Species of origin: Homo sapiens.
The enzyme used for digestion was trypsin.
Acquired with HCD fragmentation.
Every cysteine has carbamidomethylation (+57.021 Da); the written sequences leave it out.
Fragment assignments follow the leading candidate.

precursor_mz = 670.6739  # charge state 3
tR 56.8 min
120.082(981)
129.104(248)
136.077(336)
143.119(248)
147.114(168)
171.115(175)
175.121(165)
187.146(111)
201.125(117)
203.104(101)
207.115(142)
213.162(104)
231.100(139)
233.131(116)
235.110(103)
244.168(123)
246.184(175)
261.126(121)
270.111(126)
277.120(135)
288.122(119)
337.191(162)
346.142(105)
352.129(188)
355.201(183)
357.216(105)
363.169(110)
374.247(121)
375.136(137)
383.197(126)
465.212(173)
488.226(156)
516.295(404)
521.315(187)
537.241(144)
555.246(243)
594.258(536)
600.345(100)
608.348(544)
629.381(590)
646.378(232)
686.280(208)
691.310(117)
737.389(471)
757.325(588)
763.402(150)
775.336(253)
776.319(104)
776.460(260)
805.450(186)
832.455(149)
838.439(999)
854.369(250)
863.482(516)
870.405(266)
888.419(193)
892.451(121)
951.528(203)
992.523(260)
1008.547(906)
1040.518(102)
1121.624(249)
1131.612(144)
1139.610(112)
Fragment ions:
m/z 147.11: y1
m/z 246.18: y2
m/z 374.25: y3
m/z 521.32: y4
m/z 608.35: y5
m/z 737.39: y6
m/z 838.44: y7
m/z 951.53: y8
m/z 1008.55: y9
m/z 1121.62: y10
m/z 288.12: b3
m/z 775.34: b8
m/z 888.42: b9
m/z 129.10: y1-H2O
m/z 357.22: y3-NH3
m/z 270.11: b3-H2O
m/z 383.20: b4-H2O
m/z 555.25: b6-H2O
m/z 757.33: b8-H2O
m/z 870.41: b9-H2O
m/z 1040.52: b11-H2O
m/z 143.12: internal-IG-CO
m/z 171.12: internal-IG
m/z 203.10: internal-TE-CO
m/z 207.12: internal-SF-CO
m/z 231.10: internal-TE
m/z 235.11: internal-SF
m/z 363.17: internal-SFQ
m/z 375.14: internal-GDMA
m/z 120.08: imm(F)
Candidates, best first:
* EGTIGDMAILGITESFQVK at M+1, 90%
Calculated mass: 2008.0187 Da
Matched intensity: 55%
Backbone bonds with an ion: 12 of 18
Source protein: T-complex protein 1 subunit beta (CCT2, P78371)
Precursor neutral mass: 2009.000 Da (M+1 peak)
Order not fixed by the main ion series: E1-T3, I4-A8